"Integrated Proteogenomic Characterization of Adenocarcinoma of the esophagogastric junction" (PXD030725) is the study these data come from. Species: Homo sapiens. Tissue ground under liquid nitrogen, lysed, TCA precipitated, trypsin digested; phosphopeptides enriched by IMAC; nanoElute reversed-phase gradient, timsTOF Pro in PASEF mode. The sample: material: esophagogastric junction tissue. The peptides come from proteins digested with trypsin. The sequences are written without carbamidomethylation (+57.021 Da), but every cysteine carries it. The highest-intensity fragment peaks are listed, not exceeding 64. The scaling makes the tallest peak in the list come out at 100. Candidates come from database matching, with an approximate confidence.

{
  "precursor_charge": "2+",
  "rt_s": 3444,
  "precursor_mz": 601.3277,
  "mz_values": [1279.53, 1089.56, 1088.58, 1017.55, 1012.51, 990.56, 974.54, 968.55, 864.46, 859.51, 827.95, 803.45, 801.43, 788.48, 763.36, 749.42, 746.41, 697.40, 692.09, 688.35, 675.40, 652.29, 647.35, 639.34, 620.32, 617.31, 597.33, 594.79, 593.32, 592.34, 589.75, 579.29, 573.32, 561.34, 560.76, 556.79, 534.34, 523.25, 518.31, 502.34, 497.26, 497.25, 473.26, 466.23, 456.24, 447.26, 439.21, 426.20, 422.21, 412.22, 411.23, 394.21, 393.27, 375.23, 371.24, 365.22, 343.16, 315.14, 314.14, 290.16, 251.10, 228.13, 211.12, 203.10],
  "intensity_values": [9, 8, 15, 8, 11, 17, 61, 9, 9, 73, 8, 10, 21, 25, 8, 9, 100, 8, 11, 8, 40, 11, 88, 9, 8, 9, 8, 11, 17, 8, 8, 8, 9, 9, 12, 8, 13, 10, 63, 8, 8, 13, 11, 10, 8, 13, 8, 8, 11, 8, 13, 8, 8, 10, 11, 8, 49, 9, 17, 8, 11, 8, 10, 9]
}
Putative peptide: INDLVEFPVR - very strong
Formula: C55H88N14O16 | Calculated mass: 1200.6503 Da | Taxon: Homo sapiens | Observed mass: 1200.641 Da | Residues whose order the peaks leave open: P8-R10
Matched peaks:
m/z 371.24: y3
m/z 518.31: y4
m/z 647.35: y5
m/z 746.41: y6
m/z 859.51: y7
m/z 974.54: y8
m/z 1088.58: y9
m/z 228.13: b2
m/z 343.16: b3
m/z 456.24: b4
m/z 439.21: b4-NH3
m/z 592.34: p-H2O++